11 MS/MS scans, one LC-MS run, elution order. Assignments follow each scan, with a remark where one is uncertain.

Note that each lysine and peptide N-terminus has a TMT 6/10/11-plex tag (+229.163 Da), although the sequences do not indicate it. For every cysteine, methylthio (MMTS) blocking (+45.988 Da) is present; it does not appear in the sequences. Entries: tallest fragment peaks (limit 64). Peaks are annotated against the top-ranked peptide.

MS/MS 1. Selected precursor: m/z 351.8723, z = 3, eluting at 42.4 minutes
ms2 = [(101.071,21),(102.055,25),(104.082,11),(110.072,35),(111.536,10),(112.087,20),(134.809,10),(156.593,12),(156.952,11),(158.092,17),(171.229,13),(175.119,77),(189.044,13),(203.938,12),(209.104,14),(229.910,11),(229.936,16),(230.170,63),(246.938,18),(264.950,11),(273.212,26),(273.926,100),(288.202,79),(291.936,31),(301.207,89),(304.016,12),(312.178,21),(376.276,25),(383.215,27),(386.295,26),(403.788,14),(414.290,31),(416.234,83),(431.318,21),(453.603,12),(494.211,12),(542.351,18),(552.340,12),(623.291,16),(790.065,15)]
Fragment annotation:
175.119,y1 +R
312.178,y2 +H
156.593,y2++
383.215,y3 +A
301.207,b1 +A
414.290,b2 +L
542.351,b3 +Q
158.092,y1-NH3
623.291,y5-NH3
273.212,a1
386.295,a2
101.071,immonium Q
102.055,immonium E
110.072,immonium H
112.087,immonium R-NH3
230.170,intact tag
Proposed peptide: ALQEAHR
Confidence: likely, 80%
Also possible: something else (long shot, 20%)

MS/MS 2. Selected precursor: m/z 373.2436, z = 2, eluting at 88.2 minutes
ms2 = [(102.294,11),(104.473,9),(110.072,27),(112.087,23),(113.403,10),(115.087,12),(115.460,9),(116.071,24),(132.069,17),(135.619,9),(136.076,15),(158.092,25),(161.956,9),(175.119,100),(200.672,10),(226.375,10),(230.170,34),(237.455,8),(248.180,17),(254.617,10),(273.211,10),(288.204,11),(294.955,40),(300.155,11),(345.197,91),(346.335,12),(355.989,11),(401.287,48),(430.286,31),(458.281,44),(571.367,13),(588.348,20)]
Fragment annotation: none made
Proposed peptide: no reliable match

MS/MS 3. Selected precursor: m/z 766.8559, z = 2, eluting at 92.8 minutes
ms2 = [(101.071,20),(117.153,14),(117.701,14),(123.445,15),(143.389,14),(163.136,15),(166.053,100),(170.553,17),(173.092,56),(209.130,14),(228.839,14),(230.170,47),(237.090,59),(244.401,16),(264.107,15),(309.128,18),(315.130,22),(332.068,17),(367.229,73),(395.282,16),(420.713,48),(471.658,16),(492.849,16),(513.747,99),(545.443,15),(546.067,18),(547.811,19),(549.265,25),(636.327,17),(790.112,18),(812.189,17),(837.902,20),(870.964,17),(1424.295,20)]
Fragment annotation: none made
Proposed peptide: unassigned

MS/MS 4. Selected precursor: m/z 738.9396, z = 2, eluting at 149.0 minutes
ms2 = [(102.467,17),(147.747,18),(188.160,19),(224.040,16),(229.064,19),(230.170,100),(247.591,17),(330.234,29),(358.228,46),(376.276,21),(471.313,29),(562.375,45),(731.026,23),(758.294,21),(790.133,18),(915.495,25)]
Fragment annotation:
376.276,y1 +K
562.375,y3 +SV
358.228,b1 +Q
471.313,b2 +I
915.495,b6
330.234,a1
230.170,intact tag
Proposed peptide: QISLEDSVK
Confidence: likely, 70%
Also possible: something else (long shot, 30%)

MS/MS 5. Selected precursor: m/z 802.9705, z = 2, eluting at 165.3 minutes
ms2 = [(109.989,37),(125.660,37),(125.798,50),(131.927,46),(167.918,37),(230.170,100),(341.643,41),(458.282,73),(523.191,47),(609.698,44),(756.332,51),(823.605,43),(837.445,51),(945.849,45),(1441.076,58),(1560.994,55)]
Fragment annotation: none made
Proposed peptide: not identified

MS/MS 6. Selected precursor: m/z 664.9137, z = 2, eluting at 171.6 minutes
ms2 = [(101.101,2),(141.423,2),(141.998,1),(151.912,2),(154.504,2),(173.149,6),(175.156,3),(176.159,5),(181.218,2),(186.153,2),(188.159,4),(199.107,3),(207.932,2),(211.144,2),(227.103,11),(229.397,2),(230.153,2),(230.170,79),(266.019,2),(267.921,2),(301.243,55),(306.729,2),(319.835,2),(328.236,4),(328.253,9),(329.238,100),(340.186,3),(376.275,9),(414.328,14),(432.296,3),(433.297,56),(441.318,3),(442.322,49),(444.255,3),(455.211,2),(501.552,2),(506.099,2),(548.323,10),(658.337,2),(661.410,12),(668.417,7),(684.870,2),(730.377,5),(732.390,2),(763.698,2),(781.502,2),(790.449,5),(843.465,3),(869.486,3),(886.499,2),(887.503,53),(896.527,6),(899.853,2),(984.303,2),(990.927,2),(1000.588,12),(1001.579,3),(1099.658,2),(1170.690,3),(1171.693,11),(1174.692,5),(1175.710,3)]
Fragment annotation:
376.275,y1 +K
433.297,y2 +G
548.323,y3 +D
661.410,y4 +L
1000.588,y7 +PEI
329.238,b1 +V
668.417,b4 +PEI
781.502,b5 +L
896.527,b6 +D
301.243,a1
199.107,int. PE-CO
227.103,int. PE
340.186,int. PEI
230.170,intact tag
Proposed peptide: VPEILDGK
Confidence: long shot, 25%
Also possible: something else (likely, 75%)

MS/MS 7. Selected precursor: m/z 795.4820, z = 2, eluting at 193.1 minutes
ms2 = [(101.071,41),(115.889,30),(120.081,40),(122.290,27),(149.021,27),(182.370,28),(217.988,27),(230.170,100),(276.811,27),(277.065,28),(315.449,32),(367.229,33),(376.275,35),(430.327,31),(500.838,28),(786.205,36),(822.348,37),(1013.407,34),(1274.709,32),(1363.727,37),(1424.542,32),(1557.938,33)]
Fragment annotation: none made
Proposed peptide: unknown

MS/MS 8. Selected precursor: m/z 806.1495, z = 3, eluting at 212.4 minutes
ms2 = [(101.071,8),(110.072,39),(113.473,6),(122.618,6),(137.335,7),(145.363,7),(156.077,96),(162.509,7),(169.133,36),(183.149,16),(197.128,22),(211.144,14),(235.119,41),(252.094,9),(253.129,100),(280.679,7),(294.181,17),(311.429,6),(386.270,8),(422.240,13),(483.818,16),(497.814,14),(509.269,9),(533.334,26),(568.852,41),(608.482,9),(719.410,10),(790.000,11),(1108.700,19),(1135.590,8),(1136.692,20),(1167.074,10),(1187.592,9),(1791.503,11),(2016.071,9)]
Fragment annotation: none made
Proposed peptide: none found

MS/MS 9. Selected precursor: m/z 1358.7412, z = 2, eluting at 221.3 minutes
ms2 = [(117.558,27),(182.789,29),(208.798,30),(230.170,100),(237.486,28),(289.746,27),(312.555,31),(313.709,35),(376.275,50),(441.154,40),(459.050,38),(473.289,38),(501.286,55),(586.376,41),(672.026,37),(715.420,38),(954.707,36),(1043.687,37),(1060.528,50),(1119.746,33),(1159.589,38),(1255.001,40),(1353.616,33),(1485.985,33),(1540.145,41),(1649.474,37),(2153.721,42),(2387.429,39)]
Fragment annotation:
376.275,y1 +K
501.286,b3 +EAA
715.420,b5 +LT
1060.528,b8 +SEE
1159.589,b9 +V
473.289,a3
230.170,intact tag
Proposed peptide: EAALTSEEVGADLEQVEVLQK
Confidence: likely, 80%
Also possible: something else (long shot, 20%)

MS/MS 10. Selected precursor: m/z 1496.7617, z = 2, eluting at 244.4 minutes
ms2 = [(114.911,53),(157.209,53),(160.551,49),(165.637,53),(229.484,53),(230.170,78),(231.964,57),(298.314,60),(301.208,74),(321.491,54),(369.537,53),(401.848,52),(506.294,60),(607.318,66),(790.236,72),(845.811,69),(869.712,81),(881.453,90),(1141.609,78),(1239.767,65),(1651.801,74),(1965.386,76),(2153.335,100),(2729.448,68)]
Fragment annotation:
607.318,y5
301.208,b1 +A
881.453,b7
1141.609,b9 +LF
230.170,intact tag
Proposed peptide: ASYSGVSLFSNPVQYWEIQPSTFR
Confidence: toss-up, 60%
Also possible: something else (toss-up, 40%)

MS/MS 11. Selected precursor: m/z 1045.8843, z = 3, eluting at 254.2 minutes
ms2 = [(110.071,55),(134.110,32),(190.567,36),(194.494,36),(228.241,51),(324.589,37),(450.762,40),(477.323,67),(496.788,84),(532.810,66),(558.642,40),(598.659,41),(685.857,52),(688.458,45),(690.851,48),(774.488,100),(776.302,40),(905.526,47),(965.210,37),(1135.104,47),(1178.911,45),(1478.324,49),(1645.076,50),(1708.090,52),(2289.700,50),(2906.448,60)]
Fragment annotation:
477.323,y2 +TK
774.488,y5 +PSI
905.526,y6 +M
496.788,b7++
690.851,b11-H2O++
110.071,immonium H
Proposed peptide: GLQVVEHACSVTSLMLGETMPSITK
Confidence: toss-up, 55%
Also possible: something else (toss-up, 45%)

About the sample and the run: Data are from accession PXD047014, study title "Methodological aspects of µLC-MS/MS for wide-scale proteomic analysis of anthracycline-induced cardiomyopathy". The biological source of the sample is Oryctolagus cuniculus. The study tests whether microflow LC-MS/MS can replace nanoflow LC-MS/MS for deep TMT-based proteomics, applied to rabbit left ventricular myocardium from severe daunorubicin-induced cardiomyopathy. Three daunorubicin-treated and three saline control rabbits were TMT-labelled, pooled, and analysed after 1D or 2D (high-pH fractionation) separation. LV myocardium lysed in SDC/urea, TCEP/MMTS, acetone precipitation, Lys-C/trypsin digestion, TMT 10-plex labelling and pooling, high-pH reversed-phase fractionation, microflow (HALO C18, 1 mm) or nanoflow LC on Q Exactive Plus, positive mode MS2. The sample: strain: New Zealand White; material: left ventricular myocardium; tmt channels: daunorubicin-treated and saline control, 3 animals each. Protease used: trypsin. Spectra were acquired by HCD fragmentation.